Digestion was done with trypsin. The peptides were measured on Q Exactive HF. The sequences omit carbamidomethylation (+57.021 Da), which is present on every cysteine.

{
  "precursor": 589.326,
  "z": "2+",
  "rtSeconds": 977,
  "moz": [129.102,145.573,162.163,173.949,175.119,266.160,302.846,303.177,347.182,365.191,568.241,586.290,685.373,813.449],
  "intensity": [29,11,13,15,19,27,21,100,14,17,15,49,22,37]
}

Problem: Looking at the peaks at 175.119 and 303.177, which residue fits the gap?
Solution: A difference of 128.058 is observed; it matches glutamine (Q), residue mass 128.059.

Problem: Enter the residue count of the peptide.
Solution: The peptide is 10 residues long.

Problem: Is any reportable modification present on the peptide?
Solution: None to report.

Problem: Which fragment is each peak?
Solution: 175.119 is y1 +R | 303.177 is y2 +Q | 586.290 is y5 +PAD | 685.373 is y6 +V | 813.449 is y7 +K | 365.191 is b3 +NLH | 347.182 is b3-H2O | 266.160 is internal HK

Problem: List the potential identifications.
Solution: NLHKVPADQR
Probability correct: 0.99

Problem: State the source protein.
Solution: Superoxide dismutase (sodA, B4F0C0, Proteus mirabilis), residues 60 to 69.